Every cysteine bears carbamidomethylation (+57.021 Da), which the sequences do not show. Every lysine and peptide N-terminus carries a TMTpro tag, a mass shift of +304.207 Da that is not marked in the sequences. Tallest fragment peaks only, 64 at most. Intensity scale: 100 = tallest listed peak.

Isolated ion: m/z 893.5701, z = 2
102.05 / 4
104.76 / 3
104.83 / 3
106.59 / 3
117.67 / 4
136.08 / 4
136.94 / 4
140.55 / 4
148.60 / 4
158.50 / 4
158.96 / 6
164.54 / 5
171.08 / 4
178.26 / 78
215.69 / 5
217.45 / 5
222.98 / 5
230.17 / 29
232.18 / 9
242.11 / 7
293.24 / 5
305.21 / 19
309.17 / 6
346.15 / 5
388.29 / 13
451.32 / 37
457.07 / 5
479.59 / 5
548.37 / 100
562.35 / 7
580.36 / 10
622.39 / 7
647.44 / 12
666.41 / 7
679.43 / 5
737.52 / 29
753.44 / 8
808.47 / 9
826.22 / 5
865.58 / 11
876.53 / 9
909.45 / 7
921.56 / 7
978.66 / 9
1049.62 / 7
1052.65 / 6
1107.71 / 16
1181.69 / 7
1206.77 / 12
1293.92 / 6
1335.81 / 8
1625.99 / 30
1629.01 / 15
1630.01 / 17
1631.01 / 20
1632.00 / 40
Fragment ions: 451.32 -> y1+ +K, 580.36 -> y2+ +E, 679.43 -> y3+ +V, 808.47 -> y4+ +E, 921.56 -> y5+ +L, 1049.62 -> y6+ +Q, 737.52 -> b1+ +K, 865.58 -> b2+ +Q, 978.66 -> b3+ +L, 1107.71 -> b4+ +E, 1206.77 -> b5+ +V, 1335.81 -> b6+ +E, 562.35 -> y2-H2O+, 102.05 -> imm. E, 305.21 -> cleaved tag
Top candidate: KQLEVEK
Confidence: 99%
Not ruled out: none close
Explained intensity: 27% | Backbone bonds with an ion: 6 of 6 | Protein match: Myosin-6 (Myh6, Q02566) | Position in protein: 1533-1539 | Neutral mass: 1785.126 Da

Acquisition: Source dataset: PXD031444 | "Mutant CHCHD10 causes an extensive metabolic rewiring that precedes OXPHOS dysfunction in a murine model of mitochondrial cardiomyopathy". This one is from Mus musculus. Experimental condition: material: heart. Digestion: trypsin. Spectra were acquired by HCD fragmentation; the instrument was Orbitrap Fusion Lumos.